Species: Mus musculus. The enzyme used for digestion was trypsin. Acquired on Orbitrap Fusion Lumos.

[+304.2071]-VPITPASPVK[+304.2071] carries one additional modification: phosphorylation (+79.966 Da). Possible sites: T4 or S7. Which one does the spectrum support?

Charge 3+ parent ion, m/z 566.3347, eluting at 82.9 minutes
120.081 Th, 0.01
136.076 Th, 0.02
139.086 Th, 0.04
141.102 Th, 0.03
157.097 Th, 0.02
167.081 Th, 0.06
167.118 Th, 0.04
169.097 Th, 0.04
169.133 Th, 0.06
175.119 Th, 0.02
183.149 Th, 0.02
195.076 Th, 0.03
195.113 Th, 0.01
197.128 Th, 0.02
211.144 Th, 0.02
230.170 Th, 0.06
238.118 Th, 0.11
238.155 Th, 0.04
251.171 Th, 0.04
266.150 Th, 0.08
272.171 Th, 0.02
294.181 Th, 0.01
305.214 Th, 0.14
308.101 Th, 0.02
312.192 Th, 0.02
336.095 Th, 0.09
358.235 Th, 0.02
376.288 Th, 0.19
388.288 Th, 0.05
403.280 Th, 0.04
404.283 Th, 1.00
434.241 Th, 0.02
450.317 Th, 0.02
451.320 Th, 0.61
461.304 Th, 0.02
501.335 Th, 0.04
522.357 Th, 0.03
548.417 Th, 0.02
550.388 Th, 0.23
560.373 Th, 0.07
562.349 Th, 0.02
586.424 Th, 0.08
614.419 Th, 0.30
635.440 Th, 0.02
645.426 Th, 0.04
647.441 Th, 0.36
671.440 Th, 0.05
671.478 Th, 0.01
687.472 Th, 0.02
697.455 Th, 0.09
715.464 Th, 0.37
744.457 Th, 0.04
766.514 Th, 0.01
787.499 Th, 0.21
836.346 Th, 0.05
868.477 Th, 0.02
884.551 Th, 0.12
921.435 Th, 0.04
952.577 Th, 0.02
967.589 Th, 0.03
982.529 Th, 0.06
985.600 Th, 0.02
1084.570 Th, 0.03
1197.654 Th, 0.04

Checked against b4 at 715.464 and y6 at 982.529: S7 fits, no fit for T4. The modification resides on S7; written in full, [+304.2071]-VPITPAS[+79.9663]PVK[+304.2071].

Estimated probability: 0.99
Peaks accounted for:
m/z 451.32: y1
m/z 550.39: y2
m/z 647.44: y3
m/z 982.53: y6
m/z 404.28: b1
m/z 501.34: b2
m/z 614.42: b3
m/z 715.46: b4
m/z 787.50: y5-H3PO4
m/z 434.24: y5-H2O++
m/z 884.55: y6-H3PO4
m/z 985.60: y7-H3PO4
m/z 697.46: b4-H2O
m/z 952.58: b7-H3PO4
m/z 376.29: a1
m/z 586.42: a3
m/z 687.47: a4
m/z 141.10: PA-CO internal
m/z 169.10: PA internal
m/z 169.13: PV-CO internal
m/z 183.15: PI-CO internal
m/z 197.13: PV internal
m/z 211.14: PI internal
m/z 294.18: PIT-H2O internal
m/z 312.19: PIT internal
m/z 336.10: PAS[+79.9663] internal
m/z 305.21: cleaved tag